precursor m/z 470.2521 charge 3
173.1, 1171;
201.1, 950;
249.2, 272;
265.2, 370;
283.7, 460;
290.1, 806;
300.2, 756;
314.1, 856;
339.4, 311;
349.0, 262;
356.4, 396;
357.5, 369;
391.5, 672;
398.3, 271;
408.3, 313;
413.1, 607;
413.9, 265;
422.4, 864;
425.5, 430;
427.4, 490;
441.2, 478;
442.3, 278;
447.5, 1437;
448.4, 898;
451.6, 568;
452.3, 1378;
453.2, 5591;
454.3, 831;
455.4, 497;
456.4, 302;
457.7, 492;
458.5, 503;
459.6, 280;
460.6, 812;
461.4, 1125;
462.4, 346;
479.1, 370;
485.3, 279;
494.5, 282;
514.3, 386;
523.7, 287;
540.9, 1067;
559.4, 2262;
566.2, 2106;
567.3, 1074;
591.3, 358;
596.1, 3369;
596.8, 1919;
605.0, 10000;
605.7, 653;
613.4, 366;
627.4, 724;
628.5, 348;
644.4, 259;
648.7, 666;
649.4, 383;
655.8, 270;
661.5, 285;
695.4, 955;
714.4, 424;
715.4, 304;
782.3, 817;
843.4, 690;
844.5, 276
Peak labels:
y2 +DR: 290.1
y3 +Y: 453.2
y4 +L: 566.2
y5 +E: 695.4
y6 +S: 782.3
y8²⁺ +K[Carbamidomethyl]I: 540.9
y9²⁺ +Q: 605.0
y10²⁺ +L: 661.5
b2 +SL: 201.1
b4 +QK[Carbamidomethyl]: 514.3
b5 +I: 627.4
b5²⁺: 314.1
b6 +S: 714.4
b7 +E: 843.4
b7²⁺: 422.4
a2: 173.1
y9-H2O²⁺ or y9-NH3²⁺: 596.1
y3+i: 454.3
b5+i: 628.5
b7+i: 844.5
Top hit: SLQK[Carbamidomethyl]ISELYDR
Conf.: 90%
Mods: carbamidomethylation on K4
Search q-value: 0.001
Taxon: Mycobacterium tuberculosis
Residues the ladder does not order: D10-R11

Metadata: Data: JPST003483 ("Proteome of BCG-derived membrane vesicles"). Species: Mycobacterium tuberculosis variant bovis BCG. The proteomes of membrane vesicles (extracellular vesicles) from Mycobacterium bovis BCG were compared between two culture conditions: static culture in Sauton's medium, used for vaccine production, and planktonic culture in Mueller-Hinton II broth. Two samples came from each condition. Conditions of this sample: strain: BCG; material: membrane vesicles; extract: SDS-PAGE in-gel tryptic digest. Enzyme: trypsin. Acquisition was done on LTQ Orbitrap Velos Pro. Fragments were measured at unit resolution, so match them within 0.5 m/z.